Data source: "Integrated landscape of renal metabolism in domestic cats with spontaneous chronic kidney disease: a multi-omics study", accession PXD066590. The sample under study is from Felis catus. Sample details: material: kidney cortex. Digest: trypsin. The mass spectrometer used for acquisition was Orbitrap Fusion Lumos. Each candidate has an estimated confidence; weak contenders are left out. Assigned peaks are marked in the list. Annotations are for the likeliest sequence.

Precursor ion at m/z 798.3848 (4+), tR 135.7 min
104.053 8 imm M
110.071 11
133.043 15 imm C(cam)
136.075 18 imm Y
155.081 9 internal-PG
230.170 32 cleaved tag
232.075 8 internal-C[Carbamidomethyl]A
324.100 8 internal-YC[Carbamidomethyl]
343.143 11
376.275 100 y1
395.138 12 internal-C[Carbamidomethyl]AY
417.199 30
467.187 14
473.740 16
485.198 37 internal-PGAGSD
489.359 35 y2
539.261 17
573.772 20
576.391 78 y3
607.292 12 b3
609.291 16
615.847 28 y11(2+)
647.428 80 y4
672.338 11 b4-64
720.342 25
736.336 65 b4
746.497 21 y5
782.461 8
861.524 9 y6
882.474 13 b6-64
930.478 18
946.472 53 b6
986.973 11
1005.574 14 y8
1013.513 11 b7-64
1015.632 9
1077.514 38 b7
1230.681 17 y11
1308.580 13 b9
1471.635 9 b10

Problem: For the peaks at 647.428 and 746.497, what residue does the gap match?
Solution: Between the peaks lies a gap of 99.069, matching valine (V), for which the residue mass is 99.068.

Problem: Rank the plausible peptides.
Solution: [TMT6plex]-M[Oxidation]TEEPLMC[Carbamidomethyl]AYC[Carbamidomethyl]VTEPGAGSDVASIK[TMT6plex]
Match probability: 0.99

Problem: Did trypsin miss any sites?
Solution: None present.

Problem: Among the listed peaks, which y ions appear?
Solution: y1, y2, y3, y4, y5, y6, y8 and y11.

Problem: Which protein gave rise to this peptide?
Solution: Medium-chain specific acyl-CoA dehydrogenase, mitochondrial (ALDH1A3, A0ABI7Y1A1), residues 209 to 233.